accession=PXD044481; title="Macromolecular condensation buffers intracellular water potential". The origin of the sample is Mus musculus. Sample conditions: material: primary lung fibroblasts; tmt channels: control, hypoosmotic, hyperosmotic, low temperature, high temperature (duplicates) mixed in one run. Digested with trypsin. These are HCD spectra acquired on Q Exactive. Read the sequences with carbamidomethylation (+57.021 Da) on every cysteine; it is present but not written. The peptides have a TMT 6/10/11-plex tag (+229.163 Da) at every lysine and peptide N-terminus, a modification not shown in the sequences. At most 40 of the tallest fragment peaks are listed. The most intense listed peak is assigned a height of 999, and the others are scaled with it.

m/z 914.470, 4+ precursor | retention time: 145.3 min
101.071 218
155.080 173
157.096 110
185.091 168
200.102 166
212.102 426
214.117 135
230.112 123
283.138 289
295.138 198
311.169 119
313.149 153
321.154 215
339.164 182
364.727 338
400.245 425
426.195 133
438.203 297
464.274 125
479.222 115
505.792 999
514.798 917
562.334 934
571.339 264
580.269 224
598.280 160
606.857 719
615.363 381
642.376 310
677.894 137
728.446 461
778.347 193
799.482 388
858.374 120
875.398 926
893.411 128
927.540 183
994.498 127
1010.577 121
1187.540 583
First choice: SVAGALAQTLAAAAASVSTPGPSSATPSQPPATCSSR
Assignment confidence: uncertain
Measured neutral mass: 3653.851 Da
Identified fragments: y7 = 778.347 | y8 = 875.398 | y8^2+ = 438.203 | y11 = 1187.540 | b5 = 615.363 | b6 = 728.446 | b7 = 799.482 | b8 = 927.540 | y8-NH3 = 858.374 | b9-H2O = 1010.577 | internal AGA = 200.102 | internal AAS-H2O = 212.102 | internal AAA = 214.117 | internal AAS = 230.112 | internal PSQ-H2O = 295.138 | internal PSQ = 313.149 | internal PGPS = 339.164 | internal PGPSS = 426.195 | imm Q = 101.071